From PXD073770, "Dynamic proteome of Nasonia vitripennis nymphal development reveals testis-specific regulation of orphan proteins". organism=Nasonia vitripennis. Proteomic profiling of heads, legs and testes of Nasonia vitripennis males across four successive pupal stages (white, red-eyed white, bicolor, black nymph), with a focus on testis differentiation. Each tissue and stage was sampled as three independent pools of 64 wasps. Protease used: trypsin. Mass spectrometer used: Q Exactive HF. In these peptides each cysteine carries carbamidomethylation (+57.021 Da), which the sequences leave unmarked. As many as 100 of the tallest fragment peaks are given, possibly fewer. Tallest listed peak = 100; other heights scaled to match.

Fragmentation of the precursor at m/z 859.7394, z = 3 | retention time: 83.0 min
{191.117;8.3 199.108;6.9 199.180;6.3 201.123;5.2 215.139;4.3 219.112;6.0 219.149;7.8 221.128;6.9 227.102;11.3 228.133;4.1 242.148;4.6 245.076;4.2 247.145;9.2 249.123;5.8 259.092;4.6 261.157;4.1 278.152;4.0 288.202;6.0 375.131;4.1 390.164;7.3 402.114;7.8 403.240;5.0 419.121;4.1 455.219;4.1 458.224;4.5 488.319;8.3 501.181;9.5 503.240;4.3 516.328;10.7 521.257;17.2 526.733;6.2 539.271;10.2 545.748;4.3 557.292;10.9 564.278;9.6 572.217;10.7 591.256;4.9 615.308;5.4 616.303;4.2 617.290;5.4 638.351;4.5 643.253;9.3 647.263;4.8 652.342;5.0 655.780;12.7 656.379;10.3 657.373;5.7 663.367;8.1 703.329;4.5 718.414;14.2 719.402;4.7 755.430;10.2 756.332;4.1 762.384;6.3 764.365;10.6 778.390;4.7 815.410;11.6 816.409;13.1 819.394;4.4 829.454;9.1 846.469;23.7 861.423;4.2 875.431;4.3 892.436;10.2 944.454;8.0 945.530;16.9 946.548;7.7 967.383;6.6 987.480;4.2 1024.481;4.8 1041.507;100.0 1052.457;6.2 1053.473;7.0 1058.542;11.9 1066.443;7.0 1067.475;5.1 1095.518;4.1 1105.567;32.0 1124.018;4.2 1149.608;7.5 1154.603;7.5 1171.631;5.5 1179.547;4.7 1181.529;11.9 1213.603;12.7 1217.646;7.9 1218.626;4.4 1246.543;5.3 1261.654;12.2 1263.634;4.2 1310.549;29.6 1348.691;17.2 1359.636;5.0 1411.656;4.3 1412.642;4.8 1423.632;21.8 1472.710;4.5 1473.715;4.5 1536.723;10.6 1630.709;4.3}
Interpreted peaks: 278.15: y2 +MK | 539.27: y4 +NF | 652.34: y5 +L | 815.41: y6 +Y | 944.45: y7 +E | 1041.51: y8 +P | 521.26: y8++ | 1154.60: y9 +I | 403.24: b3 +RVF | 516.33: b4 +I | 663.37: b5 +M[+15.9949] | 778.39: b6 +D | 892.44: b7 +N | 1052.46: b8 +C | 526.73: b8++ | 591.26: b9++ +E | 1310.55: b10 +E | 655.78: b10++ | 1423.63: b11 +L | 1536.72: b12 +I | 1024.48: y8-NH3 | 1246.54: b10-CH4SO | 647.26: b10-NH3++ | 1359.64: b11-CH4SO | 1472.71: b12-CH4SO | 390.16: internal-PEY | 419.12: internal-CEE | 617.29: internal-PEYLN | 764.37: internal-PEYLNF | 1473.72: b12-CH4SO M+1
Putative peptide: RVFIM[+15.9949]DNCEELIPEYLNFMK 0.90
Mods: oxidation on M5
Elemental formula: C115H177N27O34S3
Theoretical neutral mass: 2576.2113 Da
Mass error: -5.8 ppm
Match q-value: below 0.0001
Protein match: Heat shock protein 83 (A0A7M7GKI1)
Residues: 359-378
Precursor neutral mass: 2576.196 Da
Stretches of unproven order: R1-F3, N17-F18, M19-K20